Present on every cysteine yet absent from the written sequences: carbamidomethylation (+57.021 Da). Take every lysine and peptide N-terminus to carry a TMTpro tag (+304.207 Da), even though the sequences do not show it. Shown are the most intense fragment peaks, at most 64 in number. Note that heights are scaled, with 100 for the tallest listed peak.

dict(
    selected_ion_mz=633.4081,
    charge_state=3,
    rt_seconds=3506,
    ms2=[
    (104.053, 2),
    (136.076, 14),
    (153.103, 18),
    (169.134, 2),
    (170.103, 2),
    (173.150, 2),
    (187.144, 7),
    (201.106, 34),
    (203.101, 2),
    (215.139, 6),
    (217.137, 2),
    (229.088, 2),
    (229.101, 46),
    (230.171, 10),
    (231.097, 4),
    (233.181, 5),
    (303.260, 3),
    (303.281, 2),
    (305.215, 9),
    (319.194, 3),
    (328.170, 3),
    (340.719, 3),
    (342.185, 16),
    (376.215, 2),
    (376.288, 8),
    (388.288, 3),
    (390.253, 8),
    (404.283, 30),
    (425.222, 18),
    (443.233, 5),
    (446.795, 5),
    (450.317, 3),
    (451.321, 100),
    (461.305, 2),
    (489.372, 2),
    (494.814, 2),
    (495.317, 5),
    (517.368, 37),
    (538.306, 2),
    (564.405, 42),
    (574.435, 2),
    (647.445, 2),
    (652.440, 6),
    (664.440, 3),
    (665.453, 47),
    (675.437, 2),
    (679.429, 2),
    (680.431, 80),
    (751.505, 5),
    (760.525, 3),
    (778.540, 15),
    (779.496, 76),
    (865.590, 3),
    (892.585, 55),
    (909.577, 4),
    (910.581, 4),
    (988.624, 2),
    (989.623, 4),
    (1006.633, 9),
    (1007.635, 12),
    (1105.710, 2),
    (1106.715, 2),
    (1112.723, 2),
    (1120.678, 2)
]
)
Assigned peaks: 451.321 -> y1 +K, 564.405 -> y2 +I, 665.453 -> y3 +T, 778.540 -> y4 +L, 909.577 -> y5 +M, 1006.633 -> y6 +P, 404.283 -> b1 +V, 517.368 -> b2 +I, 680.431 -> b3 +Y, 779.496 -> b4 +V, 892.585 -> b5 +L, 1120.678 -> b7 +PM, 647.445 -> y3-H2O, 760.525 -> y4-H2O, 988.624 -> y6-H2O, 494.814 -> y6-H2O++, 376.288 -> a1, 489.372 -> a2, 652.440 -> a3, 751.505 -> a4, 187.144 -> int LT-CO, 201.106 -> int PM-CO, 215.139 -> int LT, 229.101 -> int PM, 342.185 -> int LPM, 443.233 -> int PMLT, 104.053 -> imm(M), 136.076 -> imm(Y), 305.215 -> intact tag, 910.581 -> y5 13C
Top candidate: VIYVLPMLTIK
Match confidence: 0.99
Could also be: none found
Modified residues: only the fixed ones; Formula: C79[13C]14H158N14[15N]4O20S; Mass error: +2.8 ppm; From protein: Leucine--tRNA ligase, cytoplasmic (LARS1, Q9P2J5); Position in protein: 371-381; Protein's organism: Homo sapiens; Neutral mass: 1897.202 Da; Residues whose order the peaks leave open: none

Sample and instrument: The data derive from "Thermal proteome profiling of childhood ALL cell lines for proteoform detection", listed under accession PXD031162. The biological material was derived from Homo sapiens. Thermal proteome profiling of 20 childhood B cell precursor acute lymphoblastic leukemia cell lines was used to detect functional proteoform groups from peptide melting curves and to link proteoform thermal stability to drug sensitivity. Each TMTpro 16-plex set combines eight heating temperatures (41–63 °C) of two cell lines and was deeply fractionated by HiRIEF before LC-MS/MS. Sample conditions: material: cells; health: childhood B cell precursor acute lymphoblastic leukemia; extract: soluble protein after heat treatment; fraction: 56. Protease: trypsin. The spectra come from Q Exactive HF, and fragmentation was by HCD.